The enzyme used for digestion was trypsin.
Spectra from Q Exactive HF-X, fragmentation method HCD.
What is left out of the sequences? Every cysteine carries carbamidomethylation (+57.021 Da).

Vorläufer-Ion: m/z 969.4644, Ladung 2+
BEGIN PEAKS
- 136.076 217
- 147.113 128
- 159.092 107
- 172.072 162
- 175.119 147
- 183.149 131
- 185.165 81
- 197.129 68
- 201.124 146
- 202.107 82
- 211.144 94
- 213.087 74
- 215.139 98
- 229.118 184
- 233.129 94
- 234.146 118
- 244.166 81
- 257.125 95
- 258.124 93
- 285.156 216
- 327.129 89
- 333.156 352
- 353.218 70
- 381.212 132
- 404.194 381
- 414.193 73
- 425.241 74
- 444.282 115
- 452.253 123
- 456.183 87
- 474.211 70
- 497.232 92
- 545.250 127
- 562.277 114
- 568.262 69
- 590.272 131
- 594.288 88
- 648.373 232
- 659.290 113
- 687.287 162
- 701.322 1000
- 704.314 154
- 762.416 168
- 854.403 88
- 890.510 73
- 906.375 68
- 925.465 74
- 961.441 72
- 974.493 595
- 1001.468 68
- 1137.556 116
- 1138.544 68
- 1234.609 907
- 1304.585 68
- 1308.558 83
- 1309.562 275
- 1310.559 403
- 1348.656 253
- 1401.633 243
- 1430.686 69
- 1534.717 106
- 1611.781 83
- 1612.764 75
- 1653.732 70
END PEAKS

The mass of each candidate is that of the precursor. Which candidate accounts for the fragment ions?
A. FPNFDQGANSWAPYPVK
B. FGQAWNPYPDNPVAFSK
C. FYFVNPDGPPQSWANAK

B fits best. Matched b and y ions per candidate: 1 for A, 15 for B and 1 for C.

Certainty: almost certain, 99%
Identified fragments:
147.113	y1
234.146	y2
381.212	y3
452.253	y4
648.373	y6
762.416	y7
974.493	y9
1137.556	y10
1234.609	y11
1348.656	y12
1534.717	y13
333.156	b3
404.194	b4
590.272	b5
704.314	b6
687.287	b6-NH3
562.277	a5
197.129	internal-PV
213.087	internal-PD
257.125	internal-GQA
258.124	internal-AW
327.129	internal-PDN
594.288	internal-PDNPVA
136.076	imm. Y
159.092	imm. W